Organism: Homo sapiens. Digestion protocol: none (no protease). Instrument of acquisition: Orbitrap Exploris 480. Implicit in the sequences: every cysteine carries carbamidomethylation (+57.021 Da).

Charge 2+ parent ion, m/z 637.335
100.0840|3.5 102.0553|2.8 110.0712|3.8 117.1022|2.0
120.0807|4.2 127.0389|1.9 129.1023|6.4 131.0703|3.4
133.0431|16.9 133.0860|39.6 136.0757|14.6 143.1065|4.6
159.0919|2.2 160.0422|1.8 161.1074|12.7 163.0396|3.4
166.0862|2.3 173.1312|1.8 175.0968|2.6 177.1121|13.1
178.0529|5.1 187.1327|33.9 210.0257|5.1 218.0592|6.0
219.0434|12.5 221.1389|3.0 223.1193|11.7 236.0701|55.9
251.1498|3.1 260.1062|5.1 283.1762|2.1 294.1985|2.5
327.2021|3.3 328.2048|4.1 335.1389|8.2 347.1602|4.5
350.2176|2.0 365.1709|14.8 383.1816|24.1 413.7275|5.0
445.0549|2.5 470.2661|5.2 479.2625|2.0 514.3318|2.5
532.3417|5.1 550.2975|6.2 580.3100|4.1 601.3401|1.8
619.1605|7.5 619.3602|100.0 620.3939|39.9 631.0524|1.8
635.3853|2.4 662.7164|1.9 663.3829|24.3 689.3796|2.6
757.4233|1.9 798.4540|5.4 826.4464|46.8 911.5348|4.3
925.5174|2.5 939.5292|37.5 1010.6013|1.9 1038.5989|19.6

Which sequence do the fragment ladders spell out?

The precursor has m/z 637.335 and charge 2+, which gives a neutral mass of 1272.655 Da.

The b ladder begins at 1.007 (a proton) and is read from the N-terminus:
b2 251.1498: +250.1425 = a gap that could be H + L/I
b3 350.2176: +99.0678 = V
b4 479.2625: +129.0449 = E
b5 550.2975: +71.0350 = A
b6 663.3829: +113.0854 = L/I
b7 826.4464: +163.0635 = Y
b8 939.5292: +113.0828 = L/I
b9 1038.5989: +99.0697 = V
Last b ion to whole peptide (MH+, less water): 217.05 = a gap that could be C(+57.02) + G

Partial sequence: <250.1425>VEALYLV<217.05>. I and L are not distinguished.

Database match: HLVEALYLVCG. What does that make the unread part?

Gap 250.1425 -> HL (250.143)
Gap 217.05 -> C[+57.0215]G (217.052)
Calculated mass 1272.654 Da; observed 1272.655 Da.

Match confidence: almost certain, 99%
Fragment assignments:
- 236.0701: y2
- 826.4464: b7
- 939.5292: b8
- 663.3829: b6
- 1038.5989: b9
- 133.0431: imm C(cam)
- 136.0757: imm Y
- 335.1389: y3
- 550.2975: b5
- 218.0592: y2-H2O
- 798.4540: a7
- 470.2661: b8^2
- 413.7275: b7^2
- 911.5348: a8
- 110.0712: imm H
- 251.1498: b2
- 102.0553: imm E
- 635.3853: a6
- 350.2176: b3
- 479.2625: b4
- 1010.6013: a9